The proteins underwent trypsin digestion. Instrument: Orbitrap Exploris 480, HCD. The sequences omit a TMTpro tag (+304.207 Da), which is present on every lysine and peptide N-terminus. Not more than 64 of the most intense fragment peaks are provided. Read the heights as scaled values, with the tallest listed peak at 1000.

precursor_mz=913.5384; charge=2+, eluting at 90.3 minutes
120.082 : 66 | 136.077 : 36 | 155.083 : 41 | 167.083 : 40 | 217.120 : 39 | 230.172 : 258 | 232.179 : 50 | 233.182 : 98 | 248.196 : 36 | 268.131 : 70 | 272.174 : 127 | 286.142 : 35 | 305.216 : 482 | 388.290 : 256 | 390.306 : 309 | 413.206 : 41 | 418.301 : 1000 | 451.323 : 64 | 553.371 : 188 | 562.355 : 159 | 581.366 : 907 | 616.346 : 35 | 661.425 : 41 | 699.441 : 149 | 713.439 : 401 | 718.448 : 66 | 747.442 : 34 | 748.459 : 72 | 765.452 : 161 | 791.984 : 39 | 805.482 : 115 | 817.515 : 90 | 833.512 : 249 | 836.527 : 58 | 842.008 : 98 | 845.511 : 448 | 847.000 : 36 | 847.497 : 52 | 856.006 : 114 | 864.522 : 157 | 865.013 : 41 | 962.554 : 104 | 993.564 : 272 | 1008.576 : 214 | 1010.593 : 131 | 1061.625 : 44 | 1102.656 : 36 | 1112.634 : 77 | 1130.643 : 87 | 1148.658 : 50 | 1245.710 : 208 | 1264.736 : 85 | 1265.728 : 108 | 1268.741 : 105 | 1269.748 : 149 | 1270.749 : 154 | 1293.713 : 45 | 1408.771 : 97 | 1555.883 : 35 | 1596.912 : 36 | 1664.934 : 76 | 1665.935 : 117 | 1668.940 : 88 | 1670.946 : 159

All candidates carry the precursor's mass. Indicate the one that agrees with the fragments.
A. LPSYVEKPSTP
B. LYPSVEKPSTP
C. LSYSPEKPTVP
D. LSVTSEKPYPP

B
The b and y ions that match come to 12 for A, 15 for B, 3 for C and 3 for D.

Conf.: 0.99
Fragment matches:
y2 217.120
y5 833.512
y6 962.554
y7 1061.625
y8 1148.658
y9 1245.710
y10 1408.771
b1 418.301
b2 581.366
b4 765.452
b5 864.522
b6 993.564
b7++ 713.439
b9++ 805.482
b10++ 856.006
y3-H2O 286.142
y8-H2O 1130.643
b4-H2O 747.442
b10-H2O++ 847.000
b10-NH3++ 847.497
a1 390.306
a2 553.371
a5 836.527
PSVE internal 413.206
EK internal 562.355
VEK internal 661.425
KPST internal 718.448
SVEK internal 748.459
PSVEK internal 845.511
imm Y 136.077
whole tag 305.216